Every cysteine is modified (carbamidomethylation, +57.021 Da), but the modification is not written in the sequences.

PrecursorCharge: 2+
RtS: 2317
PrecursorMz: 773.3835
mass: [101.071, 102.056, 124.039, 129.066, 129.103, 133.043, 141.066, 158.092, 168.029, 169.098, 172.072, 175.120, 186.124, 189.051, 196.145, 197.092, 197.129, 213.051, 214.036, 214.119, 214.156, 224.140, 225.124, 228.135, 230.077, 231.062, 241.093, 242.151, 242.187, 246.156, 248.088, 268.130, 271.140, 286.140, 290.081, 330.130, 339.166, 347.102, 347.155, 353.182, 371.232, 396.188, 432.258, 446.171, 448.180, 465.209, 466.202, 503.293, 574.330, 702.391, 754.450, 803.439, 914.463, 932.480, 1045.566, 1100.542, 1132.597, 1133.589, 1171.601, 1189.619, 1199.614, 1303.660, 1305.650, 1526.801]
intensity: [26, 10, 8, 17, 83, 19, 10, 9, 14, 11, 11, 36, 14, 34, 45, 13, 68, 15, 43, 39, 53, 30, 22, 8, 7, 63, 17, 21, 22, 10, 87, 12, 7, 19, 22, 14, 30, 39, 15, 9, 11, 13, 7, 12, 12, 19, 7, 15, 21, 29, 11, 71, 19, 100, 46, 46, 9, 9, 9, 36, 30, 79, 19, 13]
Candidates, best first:
1. IKELQAACEGVVND 0.99
Modified residues: only the fixed ones; Elemental formula: C64H108N18O24S; Error: +1.3 ppm; Bond coverage: 6 of 13; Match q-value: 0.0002; Precursor neutral mass: 1544.752 Da
Peak identities: y2 at 248.09; y2-NH3 at 231.06; b10 at 1100.54; b11 at 1199.61; Imm-Q at 101.07; b2 at 242.19; Imm-C(cam) at 133.04; y3 at 347.16; y3-NH3 at 330.13; b3 at 371.23; b7 at 754.45; Imm-E at 102.06; y2-H2O at 230.08
Likely co-fragmented peptide: QLNGSIETQAASVAR [z=2] - y1 at 175.12; b2 at 242.15; y2 at 246.16; y4 at 432.26; y5 at 503.29; y6 at 574.33; y7 at 702.39; y8 at 803.44; y9 at 932.48; y10 at 1045.57; y11 at 1132.60; y12 at 1189.62; y13 at 1303.66

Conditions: Conditions of this sample: material: cell pellet. The sample was digested using trypsin. The measurements were made on Q Exactive.